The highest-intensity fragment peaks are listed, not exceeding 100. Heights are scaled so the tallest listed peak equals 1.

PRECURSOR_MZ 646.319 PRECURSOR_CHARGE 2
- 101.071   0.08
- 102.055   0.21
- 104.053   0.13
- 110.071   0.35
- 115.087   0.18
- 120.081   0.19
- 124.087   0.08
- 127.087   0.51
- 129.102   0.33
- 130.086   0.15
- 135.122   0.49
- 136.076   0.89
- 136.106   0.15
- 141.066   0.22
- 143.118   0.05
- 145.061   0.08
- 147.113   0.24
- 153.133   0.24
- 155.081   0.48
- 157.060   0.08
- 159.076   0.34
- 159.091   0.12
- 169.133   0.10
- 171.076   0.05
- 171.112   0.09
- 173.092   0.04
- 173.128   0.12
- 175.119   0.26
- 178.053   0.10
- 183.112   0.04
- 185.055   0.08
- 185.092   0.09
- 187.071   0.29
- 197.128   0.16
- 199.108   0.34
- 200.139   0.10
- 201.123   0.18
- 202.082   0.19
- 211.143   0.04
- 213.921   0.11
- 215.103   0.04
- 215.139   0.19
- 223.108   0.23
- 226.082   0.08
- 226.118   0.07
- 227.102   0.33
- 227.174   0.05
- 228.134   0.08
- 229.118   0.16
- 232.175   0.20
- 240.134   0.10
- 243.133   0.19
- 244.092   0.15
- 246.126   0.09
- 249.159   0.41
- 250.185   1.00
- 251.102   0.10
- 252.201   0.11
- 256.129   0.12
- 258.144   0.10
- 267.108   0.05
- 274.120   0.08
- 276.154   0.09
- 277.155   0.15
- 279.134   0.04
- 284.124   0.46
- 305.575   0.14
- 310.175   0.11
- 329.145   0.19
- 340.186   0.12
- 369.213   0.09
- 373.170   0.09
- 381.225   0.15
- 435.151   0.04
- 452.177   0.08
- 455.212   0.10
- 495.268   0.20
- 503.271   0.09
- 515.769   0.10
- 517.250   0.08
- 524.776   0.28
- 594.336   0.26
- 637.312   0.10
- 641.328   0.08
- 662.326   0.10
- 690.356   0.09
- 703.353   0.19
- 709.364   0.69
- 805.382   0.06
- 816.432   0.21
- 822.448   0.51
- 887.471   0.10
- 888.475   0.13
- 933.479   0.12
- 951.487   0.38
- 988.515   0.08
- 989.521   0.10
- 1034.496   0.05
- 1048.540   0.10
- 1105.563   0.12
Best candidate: GEGPELDVNMPK[+6.0201]
How sure: 0.99
Modifications: a heavy SILAC label on K12
Monoisotopic mass: 1290.6221 Da
Intensity explained: 40%
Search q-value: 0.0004
Source protein: AHNAK nucleoprotein (Ahnak, E9Q616)
Taxon: Mus musculus
Order not shown by the fragments: G1-E2
Marked peaks: Imm-E 102.06, Imm-M 104.05, y1-18 135.12, y1-17 136.11, y1 153.13, a2 159.08, b2 187.07, b3-18 226.08, y2-18 232.18, b3 244.09, y2 250.19, internal EGP 284.12, internal DVN 329.15, internal PEL 340.19, y3 381.23, b5-18 452.18, internal PELD 455.21, y4 495.27, y9-18^2 515.77, y9^2 524.78, y5 594.34, parent-18^2 637.31, y6 709.36, y7 822.45, y8-18 933.48, y8 951.49, y9 1048.54, y10 1105.56

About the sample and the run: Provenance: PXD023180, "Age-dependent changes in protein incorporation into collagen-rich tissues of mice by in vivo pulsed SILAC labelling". organism=Mus musculus. Conditions of this sample: treatment: pulsed SILAC heavy lysine diet. The digesting enzyme was trypsin. Precursor fragmentation: HCD.